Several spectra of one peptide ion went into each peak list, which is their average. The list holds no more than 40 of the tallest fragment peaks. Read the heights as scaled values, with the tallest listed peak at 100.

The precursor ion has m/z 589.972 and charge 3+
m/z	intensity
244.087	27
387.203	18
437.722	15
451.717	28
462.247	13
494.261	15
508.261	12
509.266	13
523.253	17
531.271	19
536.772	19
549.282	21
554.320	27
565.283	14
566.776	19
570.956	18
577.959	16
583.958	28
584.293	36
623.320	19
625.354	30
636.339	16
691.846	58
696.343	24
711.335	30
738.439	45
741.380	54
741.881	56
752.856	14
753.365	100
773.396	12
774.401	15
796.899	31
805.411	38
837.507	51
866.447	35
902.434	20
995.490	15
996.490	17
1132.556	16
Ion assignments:
y4 462.25
y5 549.28
y6 696.34
y7 753.37
y8 866.45
y9 995.49
y10 1132.56
y10++ 566.78
y11++ 623.32
y12++ 691.85
y13++ 741.38
y14++ 805.41
y15+++ 570.96
b5 523.25
b6 636.34
b7 773.40
b7++ 387.20
b8 902.43
b8++ 451.72
b9++ 508.26
b10++ 536.77
b13++ 711.34
y5-H2O 531.27
y14-NH3++ 796.90
p-H2O+++ 583.96
p-NH3+++ 584.29
y13++ M+1 741.88
y9 M+1 996.49
Proposed sequence: GTQVHLHELGFSDLSK 0.99
Modifications: none | Elemental formula: C78H122N22O25

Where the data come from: The sample material stems from Zea mays. Fragmentation by CID.